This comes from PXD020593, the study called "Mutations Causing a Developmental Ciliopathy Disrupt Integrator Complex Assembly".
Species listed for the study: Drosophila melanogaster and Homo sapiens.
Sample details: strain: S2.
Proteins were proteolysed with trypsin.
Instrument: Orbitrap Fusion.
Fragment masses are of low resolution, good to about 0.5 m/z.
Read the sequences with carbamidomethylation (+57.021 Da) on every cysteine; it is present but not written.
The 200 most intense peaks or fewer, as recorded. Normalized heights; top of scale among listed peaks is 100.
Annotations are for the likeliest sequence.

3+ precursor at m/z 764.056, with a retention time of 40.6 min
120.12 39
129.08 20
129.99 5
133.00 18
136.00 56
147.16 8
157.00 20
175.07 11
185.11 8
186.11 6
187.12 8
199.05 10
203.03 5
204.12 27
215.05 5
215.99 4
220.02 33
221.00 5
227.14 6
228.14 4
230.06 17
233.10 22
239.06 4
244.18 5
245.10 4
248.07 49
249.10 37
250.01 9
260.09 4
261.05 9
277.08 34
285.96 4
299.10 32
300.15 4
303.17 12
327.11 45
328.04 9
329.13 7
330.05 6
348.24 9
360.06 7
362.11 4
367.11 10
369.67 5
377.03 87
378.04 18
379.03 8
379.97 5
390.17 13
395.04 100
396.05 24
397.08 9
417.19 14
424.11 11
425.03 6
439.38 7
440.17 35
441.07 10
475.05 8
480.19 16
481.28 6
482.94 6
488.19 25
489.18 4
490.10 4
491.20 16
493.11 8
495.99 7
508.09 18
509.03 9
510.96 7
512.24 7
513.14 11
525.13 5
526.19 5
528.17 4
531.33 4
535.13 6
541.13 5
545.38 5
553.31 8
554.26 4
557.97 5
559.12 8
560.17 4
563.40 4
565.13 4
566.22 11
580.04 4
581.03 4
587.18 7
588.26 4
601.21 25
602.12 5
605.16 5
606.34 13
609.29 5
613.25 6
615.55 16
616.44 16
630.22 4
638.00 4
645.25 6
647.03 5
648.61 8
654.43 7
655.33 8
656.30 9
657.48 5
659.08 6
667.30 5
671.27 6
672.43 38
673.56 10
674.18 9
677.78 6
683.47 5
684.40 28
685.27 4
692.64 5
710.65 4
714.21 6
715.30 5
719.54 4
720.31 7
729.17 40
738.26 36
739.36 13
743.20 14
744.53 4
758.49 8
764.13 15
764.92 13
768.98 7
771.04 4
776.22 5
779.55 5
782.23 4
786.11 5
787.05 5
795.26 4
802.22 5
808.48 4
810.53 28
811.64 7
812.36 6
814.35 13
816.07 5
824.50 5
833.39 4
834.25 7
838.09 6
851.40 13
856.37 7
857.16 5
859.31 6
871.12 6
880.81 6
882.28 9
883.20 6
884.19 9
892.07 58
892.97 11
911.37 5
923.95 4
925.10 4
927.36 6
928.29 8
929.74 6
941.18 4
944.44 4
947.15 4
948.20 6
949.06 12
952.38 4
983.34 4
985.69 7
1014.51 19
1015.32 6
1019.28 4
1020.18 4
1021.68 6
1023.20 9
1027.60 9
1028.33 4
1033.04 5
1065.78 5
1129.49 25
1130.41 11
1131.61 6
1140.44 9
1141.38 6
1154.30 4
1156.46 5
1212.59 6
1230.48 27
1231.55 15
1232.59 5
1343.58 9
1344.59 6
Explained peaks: y1+ +K (147.16); y2+ +G (204.12); y3+ +V (303.17); y4+ +N (417.19); y5+ +A (488.19); y6+ +L (601.21); y7+ +H (738.26); y8+ +L (851.40); y9+ +Y (1014.51); y10+ +D (1129.49); y11+ +T (1230.48); y12+ +L (1343.58); y12++ (672.43); y13++ +I (729.17); y14++ +Y (810.53); y15++ +Y (892.07); b2+ +CS (248.07); b3+ +F (395.04); b4+ +I (508.09); b5+ +Y (671.27); b6+ +Y (834.25); y1-H2O+ (129.08); b2-H2O+ (230.06); a1+ (133.00); a2+ (220.02); a3+ (367.11); b3-H2O+ or y10+++ (377.03); imm(F) (120.12); imm(Y) (136.00); b3+ isotope (396.05); y5+ isotope (489.18); y6+ isotope (602.12); y7+ isotope (739.36); y9+ isotope (1015.32); y10+ isotope (1130.41); y11+ isotope (1231.55); y12+ isotope (1344.59)
Best hit: CSFIYYILTDYLHLANVGK (firm, 99%)
Modified residues: only the fixed ones
Chemical formula: C108H160N24O29S
Monoisotopic mass: 2289.1504 Da
Matched intensity: 42%
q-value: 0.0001
Protein match: Eukaryotic translation initiation factor 4G1, isoform B (eIF4G1, A8DZ29)
Protein's organism: Drosophila melanogaster
Precursor neutral mass: 2289.146 Da
Order not shown by the fragments: C1-S2